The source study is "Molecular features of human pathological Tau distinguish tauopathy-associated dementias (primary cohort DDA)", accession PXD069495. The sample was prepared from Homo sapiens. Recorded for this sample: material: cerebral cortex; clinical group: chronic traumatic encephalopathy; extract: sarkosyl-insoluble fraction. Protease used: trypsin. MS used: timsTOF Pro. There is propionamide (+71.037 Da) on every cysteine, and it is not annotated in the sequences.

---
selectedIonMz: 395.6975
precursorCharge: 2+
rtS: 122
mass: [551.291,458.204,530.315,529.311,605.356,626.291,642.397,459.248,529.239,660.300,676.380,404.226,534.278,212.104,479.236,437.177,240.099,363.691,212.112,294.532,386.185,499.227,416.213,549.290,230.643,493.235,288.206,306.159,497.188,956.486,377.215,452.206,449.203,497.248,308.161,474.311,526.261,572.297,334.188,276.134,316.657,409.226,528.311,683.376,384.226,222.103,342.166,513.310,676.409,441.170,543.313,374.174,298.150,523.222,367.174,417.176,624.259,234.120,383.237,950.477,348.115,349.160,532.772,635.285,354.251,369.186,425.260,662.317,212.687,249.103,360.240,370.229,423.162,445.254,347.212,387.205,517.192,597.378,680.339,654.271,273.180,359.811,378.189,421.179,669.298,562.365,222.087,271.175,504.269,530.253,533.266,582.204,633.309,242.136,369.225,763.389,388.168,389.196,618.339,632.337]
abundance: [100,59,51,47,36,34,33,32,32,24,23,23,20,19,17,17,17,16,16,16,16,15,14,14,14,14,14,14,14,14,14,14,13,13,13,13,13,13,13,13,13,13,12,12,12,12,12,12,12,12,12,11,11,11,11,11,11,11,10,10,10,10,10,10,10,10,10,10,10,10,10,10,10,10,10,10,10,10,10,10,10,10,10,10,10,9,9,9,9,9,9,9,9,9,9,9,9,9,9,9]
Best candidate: QE[-18.0106]FAASR
How sure: leaning, 80%
Competing matches: anything else (doubtful, 20%)
Neutral mass: 789.380 Da
Interpreted peaks:
| m/z | ion |
|---|---|
| 212.104 | a2 |
| 222.087 | b2-H2O |
| 240.099 | b2 |
| 387.205 | y4-NH3 |
| 404.226 | y4 |
| 441.170 | b4-NH3 |
| 458.204 | b4 |
| 529.239 | b5 |
| 534.278 | y5-NH3 |
| 551.291 | y5 |
| 662.317 | y6 |